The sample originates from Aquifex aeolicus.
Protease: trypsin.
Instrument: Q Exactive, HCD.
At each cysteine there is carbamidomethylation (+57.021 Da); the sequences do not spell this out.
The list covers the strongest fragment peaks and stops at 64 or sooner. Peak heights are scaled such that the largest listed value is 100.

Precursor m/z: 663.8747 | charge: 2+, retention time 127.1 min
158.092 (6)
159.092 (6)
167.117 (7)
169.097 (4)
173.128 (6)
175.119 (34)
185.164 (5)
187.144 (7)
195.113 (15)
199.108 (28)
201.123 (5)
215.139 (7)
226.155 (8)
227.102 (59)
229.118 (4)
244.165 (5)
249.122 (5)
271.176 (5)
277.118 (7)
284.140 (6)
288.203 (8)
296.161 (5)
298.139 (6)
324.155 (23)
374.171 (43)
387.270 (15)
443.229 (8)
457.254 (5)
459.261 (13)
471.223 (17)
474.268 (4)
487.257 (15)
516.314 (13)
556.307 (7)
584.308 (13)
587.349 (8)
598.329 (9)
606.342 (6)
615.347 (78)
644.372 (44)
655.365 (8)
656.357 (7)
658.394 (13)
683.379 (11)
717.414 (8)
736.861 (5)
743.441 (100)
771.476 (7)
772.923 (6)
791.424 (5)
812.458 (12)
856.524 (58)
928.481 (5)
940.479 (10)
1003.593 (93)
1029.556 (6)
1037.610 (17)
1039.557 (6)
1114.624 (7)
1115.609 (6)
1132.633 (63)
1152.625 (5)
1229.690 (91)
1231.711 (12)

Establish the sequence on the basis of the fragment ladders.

The neutral mass is 1325.735 Da for the 2+ precursor at m/z 663.8747.

y series (read from the C-terminus; start 19.018, water plus a proton):
y1 175.119: +156.101 = R
y2 288.203: +113.084 = L/I
y3 387.270: +99.067 = V
y4 516.314: +129.044 = E
y5 644.372: +128.058 = Q
y6 743.441: +99.069 = V
y7 856.524: +113.083 = L/I
y8 1003.593: +147.069 = F
y9 1132.633: +129.040 = E
y10 1229.690: +97.057 = P
Last y ion to MH+: 97.05 = P

The b-ion series, read from the N-terminus, with a start of 1.007 (one proton):
b2 195.113: +194.106 = a gap consistent with P + P
b3 324.155: +129.042 = E
b4 471.223: +147.068 = F
b5 584.308: +113.085 = L/I
b6 683.379: +99.071 = V
b8 940.479: +257.100 = a gap consistent with A + W, or C(+57.02) + P, or E + Q
b10 1152.625: +212.146 = a gap consistent with L/I + V
MH+ - H2O - last b ion: 156.11 = R

Spectrum assigned to PPEFIVQEVLR (calc. 1325.734 Da). Caveat: nothing in these steps tells L from I.

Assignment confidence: confident
Matched peaks: y1-17 at 158.092; a2 at 167.117; y1 at 175.119; b2 at 195.113; int. PE-28 at 199.108; int. EV-28 at 201.123; int. PE at 227.102; int. EV at 229.118; int. EF-28 at 249.122; y2-17 at 271.176; int. EF at 277.118; y2 at 288.203; a3 at 296.161; b3 at 324.155; int. PEF at 374.171; y3 at 387.270; a4 at 443.229; b4 at 471.223; int. PEFI at 487.257; y4 at 516.314; b5 at 584.308; y10-18^2 at 606.342; y10^2 at 615.347; y5 at 644.372; p-17^2 at 655.365; b6 at 683.379; y6 at 743.441; y7 at 856.524; b8 at 940.479; y8 at 1003.593; y9-18 at 1114.624; y9-17 at 1115.609; y9 at 1132.633; b10 at 1152.625; y10 at 1229.690